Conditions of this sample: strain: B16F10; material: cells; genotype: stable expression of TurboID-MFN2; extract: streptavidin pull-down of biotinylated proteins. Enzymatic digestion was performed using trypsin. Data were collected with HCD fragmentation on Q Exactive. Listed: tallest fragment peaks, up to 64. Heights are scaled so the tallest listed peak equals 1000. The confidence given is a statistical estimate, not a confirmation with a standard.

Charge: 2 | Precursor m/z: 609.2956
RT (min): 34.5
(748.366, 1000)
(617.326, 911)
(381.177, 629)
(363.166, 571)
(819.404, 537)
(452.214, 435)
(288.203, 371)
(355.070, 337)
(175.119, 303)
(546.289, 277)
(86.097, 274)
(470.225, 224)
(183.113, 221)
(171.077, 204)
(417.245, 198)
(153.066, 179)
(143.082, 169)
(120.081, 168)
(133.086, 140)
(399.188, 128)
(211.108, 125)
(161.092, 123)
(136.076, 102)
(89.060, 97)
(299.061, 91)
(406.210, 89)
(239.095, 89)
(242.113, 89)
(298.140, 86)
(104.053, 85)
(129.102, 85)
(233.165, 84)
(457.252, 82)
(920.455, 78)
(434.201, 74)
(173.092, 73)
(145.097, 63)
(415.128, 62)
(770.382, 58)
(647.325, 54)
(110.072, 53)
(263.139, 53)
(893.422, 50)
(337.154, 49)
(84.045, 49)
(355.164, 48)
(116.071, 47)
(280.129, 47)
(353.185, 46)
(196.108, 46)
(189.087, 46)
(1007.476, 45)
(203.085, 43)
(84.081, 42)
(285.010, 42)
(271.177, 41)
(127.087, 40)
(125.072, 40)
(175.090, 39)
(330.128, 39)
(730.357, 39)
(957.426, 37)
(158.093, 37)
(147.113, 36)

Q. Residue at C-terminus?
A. R (arginine).

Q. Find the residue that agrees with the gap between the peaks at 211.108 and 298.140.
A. Difference 87.032, in line with serine (S) (residue mass 87.032).

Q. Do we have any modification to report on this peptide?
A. Yes, the peptide bears cyclisation to pyroglutamate on the N-terminus.

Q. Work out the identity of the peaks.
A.
175.12: y1 +R
288.20: y2 +I
417.25: y3 +E
546.29: y4 +E
617.33: y5 +A
748.37: y6 +M
819.40: y7 +A
920.46: y8 +T
1007.48: y9 +S
211.11: b2 +[Gln->pyro-Glu]-QV
298.14: b3 +S
399.19: b4 +T
470.23: b5 +A
158.09: y1-NH3
271.18: y2-NH3
730.36: y6-H2O
280.13: b3-H2O
381.18: b4-H2O
452.21: b5-H2O
84.05: a1
183.11: a2
145.10: TA-CO internal
161.09: ST-CO internal
171.08: ST-H2O internal
173.09: TA internal
175.09: AM-CO internal
189.09: ST internal
203.09: AM internal
330.13: AEE internal
86.10: imm. L/I
104.05: imm. M

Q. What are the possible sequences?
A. [Gln->pyro-Glu]-QVSTAMAEEIR, probability 99%

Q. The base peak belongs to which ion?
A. The ion y6 accounts for m/z 748.366: the last 6 residues (MAEEIR), charge 1+.